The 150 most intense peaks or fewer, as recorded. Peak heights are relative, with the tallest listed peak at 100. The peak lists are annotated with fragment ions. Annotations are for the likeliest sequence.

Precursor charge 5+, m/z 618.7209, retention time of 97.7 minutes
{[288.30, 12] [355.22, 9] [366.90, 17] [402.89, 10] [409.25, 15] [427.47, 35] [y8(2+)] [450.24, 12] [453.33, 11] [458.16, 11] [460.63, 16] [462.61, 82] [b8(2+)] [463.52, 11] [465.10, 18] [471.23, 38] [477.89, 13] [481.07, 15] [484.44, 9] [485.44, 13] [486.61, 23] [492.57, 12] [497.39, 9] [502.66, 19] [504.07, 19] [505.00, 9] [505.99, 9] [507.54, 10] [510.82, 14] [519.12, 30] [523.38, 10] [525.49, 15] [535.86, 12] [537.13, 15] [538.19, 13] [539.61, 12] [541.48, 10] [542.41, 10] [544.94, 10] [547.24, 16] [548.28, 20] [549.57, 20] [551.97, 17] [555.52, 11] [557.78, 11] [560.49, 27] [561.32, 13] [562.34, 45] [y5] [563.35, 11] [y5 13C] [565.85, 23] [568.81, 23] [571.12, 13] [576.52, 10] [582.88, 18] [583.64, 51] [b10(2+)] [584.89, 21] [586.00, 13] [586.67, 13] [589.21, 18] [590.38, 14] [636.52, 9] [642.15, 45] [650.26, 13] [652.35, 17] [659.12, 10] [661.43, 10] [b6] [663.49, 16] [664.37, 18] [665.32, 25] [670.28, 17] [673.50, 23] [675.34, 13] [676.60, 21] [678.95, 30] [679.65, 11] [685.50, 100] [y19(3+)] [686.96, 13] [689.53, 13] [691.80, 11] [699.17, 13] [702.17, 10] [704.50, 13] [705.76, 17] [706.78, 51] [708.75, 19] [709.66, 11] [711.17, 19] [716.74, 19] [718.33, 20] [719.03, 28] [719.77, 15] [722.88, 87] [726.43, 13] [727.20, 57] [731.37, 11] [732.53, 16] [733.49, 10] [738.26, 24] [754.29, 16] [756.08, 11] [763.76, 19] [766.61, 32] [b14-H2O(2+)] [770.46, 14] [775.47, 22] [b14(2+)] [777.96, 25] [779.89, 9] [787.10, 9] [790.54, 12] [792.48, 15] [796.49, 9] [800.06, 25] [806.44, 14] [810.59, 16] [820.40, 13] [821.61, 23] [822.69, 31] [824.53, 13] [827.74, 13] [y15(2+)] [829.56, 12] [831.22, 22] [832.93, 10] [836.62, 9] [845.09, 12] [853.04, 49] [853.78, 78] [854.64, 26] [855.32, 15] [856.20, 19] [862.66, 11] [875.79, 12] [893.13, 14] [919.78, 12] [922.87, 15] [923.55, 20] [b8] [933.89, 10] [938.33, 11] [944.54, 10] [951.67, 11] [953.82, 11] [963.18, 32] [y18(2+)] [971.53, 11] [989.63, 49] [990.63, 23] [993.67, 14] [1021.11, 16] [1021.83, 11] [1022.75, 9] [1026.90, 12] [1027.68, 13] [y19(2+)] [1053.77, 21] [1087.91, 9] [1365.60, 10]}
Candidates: {"ALSDHHVYLEGTLLKPN[Deamidated]M[Oxidation]VTPGHAC[Carbamidomethyl]AIK": "about even, 50%", "ALSDHHVYLEGTLLKPNM[Oxidation]VTPGHAC[Carbamidomethyl]AIK as its M+1 isotope": "less likely, 35%"}
Species: Bos taurus; Neutral mass: 3088.568 Da

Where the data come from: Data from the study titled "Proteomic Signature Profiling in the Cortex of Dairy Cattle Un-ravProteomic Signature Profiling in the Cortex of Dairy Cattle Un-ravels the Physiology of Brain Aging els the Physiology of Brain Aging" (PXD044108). Species sampled: Bos taurus. Conditions of this sample: material: brain cortex; health: healthy; treatment: aged (16-24 years). The proteins had been digested by trypsin. Spectra were recorded on LTQ Orbitrap using CID fragmentation. Low-resolution MS/MS; allow 0.5 m/z on fragment masses.